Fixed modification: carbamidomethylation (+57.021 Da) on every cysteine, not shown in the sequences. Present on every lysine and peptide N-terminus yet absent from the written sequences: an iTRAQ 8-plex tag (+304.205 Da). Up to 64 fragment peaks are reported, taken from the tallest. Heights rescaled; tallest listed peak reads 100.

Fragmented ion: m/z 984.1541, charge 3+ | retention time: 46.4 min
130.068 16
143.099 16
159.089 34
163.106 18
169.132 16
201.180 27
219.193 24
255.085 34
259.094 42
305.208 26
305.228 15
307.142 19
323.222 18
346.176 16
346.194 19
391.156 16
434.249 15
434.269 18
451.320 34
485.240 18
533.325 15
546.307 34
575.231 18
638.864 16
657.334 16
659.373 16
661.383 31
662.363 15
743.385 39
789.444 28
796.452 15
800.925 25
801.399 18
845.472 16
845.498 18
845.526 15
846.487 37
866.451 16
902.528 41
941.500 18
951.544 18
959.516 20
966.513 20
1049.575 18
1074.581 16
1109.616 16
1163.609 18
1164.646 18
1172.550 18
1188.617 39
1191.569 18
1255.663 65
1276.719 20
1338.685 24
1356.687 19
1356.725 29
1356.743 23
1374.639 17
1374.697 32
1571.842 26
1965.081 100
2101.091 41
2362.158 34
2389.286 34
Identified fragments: 451.320 y1, 951.544 y6, 533.325 b2, 661.383 b3, 789.444 b4, 902.528 b5, 1276.719 b8
Matches:
- EVQQIFNLSTEM(+15.99)DGSSADLNK 0.90
Modified residues: oxidation on M12
Formula: C111[13C]14H204N32[15N]2O45S
Theoretical neutral mass: 2949.4851 Da
Protein match: DUF7798 domain-containing protein (Ahy_A10g046818, A0A445B0P0)
Species: Arachis hypogaea
Residues whose order the peaks leave open: E1-V2, F6-L8, S9-S15, S16-N20

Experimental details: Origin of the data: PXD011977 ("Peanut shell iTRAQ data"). The biological source of the sample is Arachis hypogaea. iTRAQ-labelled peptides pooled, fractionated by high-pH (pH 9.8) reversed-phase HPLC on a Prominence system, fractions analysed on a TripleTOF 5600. Conditions of this sample: run type: fraction series; material: shell; extract: high-pH reversed-phase peptide fraction; itraq channels: mixed treatment conditions. Digestion protease: trypsin. Spectra were acquired on TripleTOF 5600.